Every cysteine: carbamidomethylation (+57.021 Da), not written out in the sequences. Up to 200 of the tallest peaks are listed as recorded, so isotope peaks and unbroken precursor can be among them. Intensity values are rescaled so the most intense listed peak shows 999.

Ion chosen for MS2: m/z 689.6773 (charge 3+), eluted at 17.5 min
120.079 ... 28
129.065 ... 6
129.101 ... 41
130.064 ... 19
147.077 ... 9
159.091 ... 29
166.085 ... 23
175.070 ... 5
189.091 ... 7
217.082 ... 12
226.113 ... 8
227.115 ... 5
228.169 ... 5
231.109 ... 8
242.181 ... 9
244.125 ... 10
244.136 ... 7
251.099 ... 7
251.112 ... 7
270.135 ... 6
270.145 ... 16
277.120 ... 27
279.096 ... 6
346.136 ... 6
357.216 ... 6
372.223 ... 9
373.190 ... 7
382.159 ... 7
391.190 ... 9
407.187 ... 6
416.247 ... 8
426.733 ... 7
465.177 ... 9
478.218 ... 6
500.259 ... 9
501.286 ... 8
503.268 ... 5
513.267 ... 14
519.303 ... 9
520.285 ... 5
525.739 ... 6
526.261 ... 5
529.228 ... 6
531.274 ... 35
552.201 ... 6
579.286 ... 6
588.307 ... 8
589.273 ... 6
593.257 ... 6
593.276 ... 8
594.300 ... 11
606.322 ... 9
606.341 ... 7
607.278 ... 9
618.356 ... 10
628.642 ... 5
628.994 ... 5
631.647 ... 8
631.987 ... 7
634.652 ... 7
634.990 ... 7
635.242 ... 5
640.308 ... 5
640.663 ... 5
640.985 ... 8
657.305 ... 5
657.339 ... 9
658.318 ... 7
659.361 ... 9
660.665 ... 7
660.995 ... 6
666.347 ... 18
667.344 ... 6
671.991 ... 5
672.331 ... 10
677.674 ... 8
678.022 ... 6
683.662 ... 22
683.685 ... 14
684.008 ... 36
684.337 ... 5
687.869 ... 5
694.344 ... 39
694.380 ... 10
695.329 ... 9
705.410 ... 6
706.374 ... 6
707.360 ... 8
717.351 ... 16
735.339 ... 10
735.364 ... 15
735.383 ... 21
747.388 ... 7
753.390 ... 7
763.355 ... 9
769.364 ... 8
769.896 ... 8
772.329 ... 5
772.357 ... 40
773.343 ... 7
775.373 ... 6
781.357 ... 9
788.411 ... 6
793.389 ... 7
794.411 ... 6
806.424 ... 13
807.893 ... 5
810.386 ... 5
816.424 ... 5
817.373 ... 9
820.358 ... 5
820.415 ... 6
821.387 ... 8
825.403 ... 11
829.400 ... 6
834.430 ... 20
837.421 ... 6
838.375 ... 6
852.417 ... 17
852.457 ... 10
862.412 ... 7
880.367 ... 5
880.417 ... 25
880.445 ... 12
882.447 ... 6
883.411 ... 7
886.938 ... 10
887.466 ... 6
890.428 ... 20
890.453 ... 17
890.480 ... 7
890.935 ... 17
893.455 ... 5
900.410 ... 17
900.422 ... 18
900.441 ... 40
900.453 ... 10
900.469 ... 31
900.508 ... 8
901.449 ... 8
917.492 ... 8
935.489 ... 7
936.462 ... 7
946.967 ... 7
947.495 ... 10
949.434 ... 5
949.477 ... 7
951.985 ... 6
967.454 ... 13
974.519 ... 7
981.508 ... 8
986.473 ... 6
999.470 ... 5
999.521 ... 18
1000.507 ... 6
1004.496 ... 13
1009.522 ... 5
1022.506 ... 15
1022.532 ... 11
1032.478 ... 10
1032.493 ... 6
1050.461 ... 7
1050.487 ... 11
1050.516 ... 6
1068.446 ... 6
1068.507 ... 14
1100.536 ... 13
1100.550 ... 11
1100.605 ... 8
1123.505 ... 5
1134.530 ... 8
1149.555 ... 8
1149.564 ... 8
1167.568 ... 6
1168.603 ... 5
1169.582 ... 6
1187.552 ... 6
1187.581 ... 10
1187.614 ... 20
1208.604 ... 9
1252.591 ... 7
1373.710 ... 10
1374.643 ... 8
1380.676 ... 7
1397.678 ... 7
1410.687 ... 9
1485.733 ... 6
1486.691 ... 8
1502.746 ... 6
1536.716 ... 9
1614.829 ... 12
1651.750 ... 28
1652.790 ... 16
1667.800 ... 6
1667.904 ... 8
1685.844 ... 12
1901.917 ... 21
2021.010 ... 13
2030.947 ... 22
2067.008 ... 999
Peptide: SSLKDYWSTVKDKFSEF
Confidence: firm
Modified residues: none
Chemical formula: C96H139N21O30
Monoisotopic mass: 2065.9997 Da
Precursor mass error: +5.0 ppm
Intensity explained: 62%
Bonds covered: 16 of 16
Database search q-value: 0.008
Protein: Apolipoprotein C-III (APOC3, P02656)
Residues: 68-84
Protein's organism: Homo sapiens
Assignments: Imm-F (120.079) | a2 (147.077) | Imm-W (159.091) | y1 (166.085) | b2 (175.070) | b3-H2O (270.145) | y2-H2O (277.120) | int(LKD) (357.216) | int(KDK) (372.223) | y3 (382.159) | int(DKF) (391.190) | int(KDY) (407.187) | b4 (416.247) | int(DYW) (465.177) | y8 2+ (500.259) | b5-H2O (513.267) | b9-H2O 2+ (525.739) | y4 (529.228) | b5 (531.274) | int(DYWS) (552.201) | int(KDYW) (593.276) | y10 2+ (594.300) | y15 3+ (631.647) | y15 3+ isotope (631.987) | y5-NH3 (640.308) | y5 (657.305) | y16 3+ (660.665) | y16 3+ isotope (660.995) | a6 (666.347) | a6 isotope (667.344) | prec-H2O 3+ (683.662) | prec-NH3 3+ (684.008) | prec-NH3 3+ isotope (684.337) | b6 (694.344) | b13 2+ (769.896) | y6 (772.357) | y13-H2O 2+ (817.373) | b14-H2O 2+ (834.430) | a7 (852.417) | b7-H2O (862.412) | b7 (880.417) | y7-H2O (882.447) | y7-NH3 (883.411) | b15 2+ (886.938) | y14 2+ (890.428) | y14 2+ isotope (890.935) | y7 (900.441) | y15 2+ (946.967) | b8-H2O (949.434) | b8 (967.454) | y8-H2O (981.508) | y8 (999.521) | y8 isotope (1000.507) | b9-H2O (1050.487) | b9 (1068.507) | y9 (1100.550) | b10-H2O (1149.555) | b10 (1167.568) | y10-H2O (1169.582) | y10 (1187.614) | b12 (1410.687) | y12 (1536.716) | y13 (1651.750) | b14-H2O (1667.800) | b14 (1685.844) | b16 (1901.917) | prec (2067.008)

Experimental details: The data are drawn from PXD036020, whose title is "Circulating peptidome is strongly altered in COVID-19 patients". Taxon: Homo sapiens. These peptides were analyzed without prior protease digestion. Run on Q Exactive Plus.